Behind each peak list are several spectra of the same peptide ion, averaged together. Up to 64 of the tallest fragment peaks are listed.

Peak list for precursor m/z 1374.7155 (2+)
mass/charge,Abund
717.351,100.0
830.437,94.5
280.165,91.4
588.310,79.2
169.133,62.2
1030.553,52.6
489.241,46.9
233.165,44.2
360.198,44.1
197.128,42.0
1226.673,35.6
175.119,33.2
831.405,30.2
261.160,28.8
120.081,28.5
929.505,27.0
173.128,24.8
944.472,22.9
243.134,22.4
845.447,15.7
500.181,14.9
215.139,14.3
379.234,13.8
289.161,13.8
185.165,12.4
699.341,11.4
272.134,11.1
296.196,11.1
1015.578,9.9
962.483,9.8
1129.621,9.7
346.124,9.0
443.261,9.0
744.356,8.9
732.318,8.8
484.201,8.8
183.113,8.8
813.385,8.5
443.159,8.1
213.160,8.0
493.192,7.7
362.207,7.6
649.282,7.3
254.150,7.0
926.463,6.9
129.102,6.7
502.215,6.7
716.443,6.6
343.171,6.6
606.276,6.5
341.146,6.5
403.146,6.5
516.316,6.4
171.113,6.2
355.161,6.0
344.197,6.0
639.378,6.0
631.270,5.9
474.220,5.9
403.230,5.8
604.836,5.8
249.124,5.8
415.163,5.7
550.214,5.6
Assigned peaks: 120.081 = Imm-F; 129.102 = a2; 169.133 = PV-CO internal; 175.119 = y1; 185.165 = VI-CO internal; 197.128 = PV internal; 213.160 = VI internal; 215.139 = IE-CO internal; 233.165 = IF-CO internal; 243.134 = IE internal; 249.124 = FT internal; 261.160 = IF internal; 272.134 = y2-NH3; 289.161 = y2; 343.171 = y3-NH3; 344.197 = IFT-H2O internal; 346.124 = TED internal; 360.198 = y3; 362.207 = IFT internal; 403.146 = TEDG internal; 489.241 = y4; 493.192 = FTED internal; 588.310 = y5; 639.378 = PVTVIE internal; 699.341 = y6-H2O; 717.351 = y6; 830.437 = y7; 929.505 = y8; 1030.553 = y9; 1129.621 = y10; 1226.673 = y11
Suggested sequence: VGM(+15.99)TRIFTEDGVSIPVTVIEVEANR 90%
Formula: C119H198N32O40S
Protein: Large ribosomal subunit protein uL3 (rplC, P60438)
Residues: 9-33
Stretches of unproven order: V1-I14

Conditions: organism=Escherichia coli. Ions fragmented via HCD.